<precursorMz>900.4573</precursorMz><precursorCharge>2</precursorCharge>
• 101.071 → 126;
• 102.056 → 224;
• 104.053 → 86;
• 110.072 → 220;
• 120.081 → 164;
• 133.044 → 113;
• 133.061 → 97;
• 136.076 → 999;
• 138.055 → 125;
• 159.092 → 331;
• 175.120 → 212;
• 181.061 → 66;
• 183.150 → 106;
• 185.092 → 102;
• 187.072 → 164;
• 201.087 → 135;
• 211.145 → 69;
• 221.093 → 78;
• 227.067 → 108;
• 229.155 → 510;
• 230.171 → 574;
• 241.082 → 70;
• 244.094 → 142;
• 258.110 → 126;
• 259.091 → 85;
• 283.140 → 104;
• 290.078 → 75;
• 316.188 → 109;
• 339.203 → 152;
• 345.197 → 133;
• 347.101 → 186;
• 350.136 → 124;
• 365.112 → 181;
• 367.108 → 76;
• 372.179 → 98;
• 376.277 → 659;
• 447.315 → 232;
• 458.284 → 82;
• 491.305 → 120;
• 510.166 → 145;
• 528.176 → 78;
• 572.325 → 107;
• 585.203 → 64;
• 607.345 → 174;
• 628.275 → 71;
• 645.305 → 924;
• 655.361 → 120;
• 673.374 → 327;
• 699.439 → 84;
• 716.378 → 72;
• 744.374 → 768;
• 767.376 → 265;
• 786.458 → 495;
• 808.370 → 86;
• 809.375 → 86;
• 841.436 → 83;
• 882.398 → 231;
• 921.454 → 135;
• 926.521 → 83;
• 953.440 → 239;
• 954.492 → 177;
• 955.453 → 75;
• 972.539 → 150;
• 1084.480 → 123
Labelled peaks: 101.07 = imm(Q), 102.06 = imm(E), 133.04 = imm(C(cam)), 211.15 = y_2-H2O, 229.16 = y_2, 230.17 = tag ion, 316.19 = y_3, 339.20 = internal-PIQ, 345.20 = b_1, 628.28 = b_4-NH3, 645.31 = b_4, 716.38 = a_5, 744.37 = b_5, 841.44 = b_6
Interpretation: [TMT6plex]-DANDVPIQC[Carbamidomethyl]EISPL [0.99]
Modifications: a TMT 6/10/11-plex tag on the N-terminus and carbamidomethylation on C9; Chemical formula: C74[13C]4H127N18[15N]O27S; Share of listed intensity explained: 31%; Protein match: UDP-N-acetylhexosamine pyrophosphorylase (UAP1, Q16222); Position in protein: 473-486; Order not shown by the fragments: A2-D4, I7-I11, P13-L14

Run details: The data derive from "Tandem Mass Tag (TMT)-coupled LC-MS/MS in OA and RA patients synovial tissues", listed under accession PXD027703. Source species: Homo sapiens. Sample conditions: run type: fraction series; material: synovial tissue; mixed groups: rheumatoid arthritis pools and osteoarthritis pools; extract: high pH reversed-phase peptide fraction. Digestion protease: trypsin. Acquisition details: instrument Q Exactive, fragmentation HCD.